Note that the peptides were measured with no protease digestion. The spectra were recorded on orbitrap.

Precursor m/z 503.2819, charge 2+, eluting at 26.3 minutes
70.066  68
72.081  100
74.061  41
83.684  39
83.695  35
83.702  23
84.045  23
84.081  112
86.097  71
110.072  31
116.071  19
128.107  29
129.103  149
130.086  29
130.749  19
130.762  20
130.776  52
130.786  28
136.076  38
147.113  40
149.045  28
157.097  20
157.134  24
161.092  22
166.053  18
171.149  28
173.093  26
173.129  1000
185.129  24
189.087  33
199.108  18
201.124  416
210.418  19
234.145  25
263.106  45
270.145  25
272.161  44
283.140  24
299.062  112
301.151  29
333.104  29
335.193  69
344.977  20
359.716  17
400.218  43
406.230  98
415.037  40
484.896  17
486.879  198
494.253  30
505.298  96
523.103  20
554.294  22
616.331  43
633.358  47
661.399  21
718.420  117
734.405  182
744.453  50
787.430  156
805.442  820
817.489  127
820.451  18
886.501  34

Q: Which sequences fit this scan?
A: SLATGAASKSL (almost certain)

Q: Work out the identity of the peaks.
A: [(74.06, "Imm-T"), (84.08, "Imm-K-NH3"), (86.10, "Imm-L/I"), (157.13, "LA-CO internal"), (173.09, "AT internal"), (173.13, "a2"), (185.13, "LA internal"), (201.12, "b2"), (272.16, "b3"), (301.15, "ATGA internal"), (505.30, "y5"), (554.29, "b7-H2O"), (616.33, "y7-NH3"), (633.36, "y7"), (734.41, "y8"), (787.43, "b9"), (805.44, "y9")]